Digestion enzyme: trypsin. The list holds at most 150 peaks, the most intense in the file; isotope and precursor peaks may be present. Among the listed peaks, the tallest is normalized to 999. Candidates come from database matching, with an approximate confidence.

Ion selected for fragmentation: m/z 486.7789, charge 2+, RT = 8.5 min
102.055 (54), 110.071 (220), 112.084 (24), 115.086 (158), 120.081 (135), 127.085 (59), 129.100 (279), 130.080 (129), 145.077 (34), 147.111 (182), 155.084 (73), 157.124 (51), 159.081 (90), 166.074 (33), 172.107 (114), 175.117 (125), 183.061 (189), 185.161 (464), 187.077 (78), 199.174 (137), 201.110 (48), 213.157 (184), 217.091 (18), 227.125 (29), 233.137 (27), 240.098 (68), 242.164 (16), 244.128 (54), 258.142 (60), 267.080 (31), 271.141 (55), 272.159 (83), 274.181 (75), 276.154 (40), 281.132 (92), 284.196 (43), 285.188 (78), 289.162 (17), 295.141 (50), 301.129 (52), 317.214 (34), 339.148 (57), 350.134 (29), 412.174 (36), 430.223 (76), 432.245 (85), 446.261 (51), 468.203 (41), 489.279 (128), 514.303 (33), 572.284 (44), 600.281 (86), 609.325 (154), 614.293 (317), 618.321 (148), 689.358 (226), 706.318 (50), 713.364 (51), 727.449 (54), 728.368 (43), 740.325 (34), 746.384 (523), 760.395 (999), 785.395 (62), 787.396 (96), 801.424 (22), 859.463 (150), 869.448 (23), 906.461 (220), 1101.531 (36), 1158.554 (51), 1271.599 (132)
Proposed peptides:
- LVAAESLNR 0.99
PTMs: none | Elemental formula: C41H73N13O14 | Precursor error: +3.3 ppm | Explained intensity: 32% | Neutral mass: 971.543 Da
Peak annotations: 760.395 = y7, 185.161 = a2, 689.358 = y6, 213.157 = b2, 859.463 = y8, 618.321 = y5, 489.279 = y4, 175.117 = y1, 102.055 = imm E, 284.196 = b3, 289.162 = y2